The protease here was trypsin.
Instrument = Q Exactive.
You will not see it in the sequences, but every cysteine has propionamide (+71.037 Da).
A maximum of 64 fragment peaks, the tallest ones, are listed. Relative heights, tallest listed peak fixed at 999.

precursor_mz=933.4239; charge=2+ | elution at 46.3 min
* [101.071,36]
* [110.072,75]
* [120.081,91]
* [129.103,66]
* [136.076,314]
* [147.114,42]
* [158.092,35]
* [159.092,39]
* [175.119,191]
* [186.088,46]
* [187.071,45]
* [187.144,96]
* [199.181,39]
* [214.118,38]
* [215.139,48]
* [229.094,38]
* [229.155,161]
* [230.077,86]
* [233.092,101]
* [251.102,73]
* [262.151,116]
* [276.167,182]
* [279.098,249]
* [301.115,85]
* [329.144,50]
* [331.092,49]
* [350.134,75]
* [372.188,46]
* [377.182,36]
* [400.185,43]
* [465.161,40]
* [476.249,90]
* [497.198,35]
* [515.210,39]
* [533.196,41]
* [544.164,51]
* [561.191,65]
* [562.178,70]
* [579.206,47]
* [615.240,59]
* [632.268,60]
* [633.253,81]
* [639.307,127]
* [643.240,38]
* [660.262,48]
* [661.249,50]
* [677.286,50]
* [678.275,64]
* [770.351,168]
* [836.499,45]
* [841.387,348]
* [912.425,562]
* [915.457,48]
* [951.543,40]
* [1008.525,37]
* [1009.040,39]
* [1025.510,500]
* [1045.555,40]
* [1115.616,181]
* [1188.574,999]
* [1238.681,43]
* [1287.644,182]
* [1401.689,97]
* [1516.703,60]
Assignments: 175.119 = y1, 276.167 = y2, 476.249 = y4, 639.307 = y5, 770.351 = y6, 841.387 = y7, 912.425 = y8, 1025.510 = y9, 1188.574 = y10, 1287.644 = y11, 1401.689 = y12, 1516.703 = y13, 279.098 = b2, 350.134 = b3, 465.161 = b4, 579.206 = b5, 678.275 = b6, 158.092 = y1-NH3, 561.191 = b5-H2O, 562.178 = b5-NH3, 660.262 = b6-H2O, 661.249 = b6-NH3, 251.102 = a2, 187.071 = int DA, 214.118 = int NV, 230.077 = int N(+0.98)N, 301.115 = int AN(+0.98)N, 329.144 = int N(+0.98)NV, 377.182 = int NVY, 400.185 = int AN(+0.98)NV, 136.076 = Imm-Y
ID: YDAN(+0.98)NVYLAAMYAETR
Est. probability: 99%
Runners-up: -
Monoisotopic mass: 1864.8302 Da | Precursor error: +1.7 ppm | Matched intensity: 71% | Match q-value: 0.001 | Neutral mass: 1864.833 Da | Stretches of unproven order: Y1-D2, A13-E14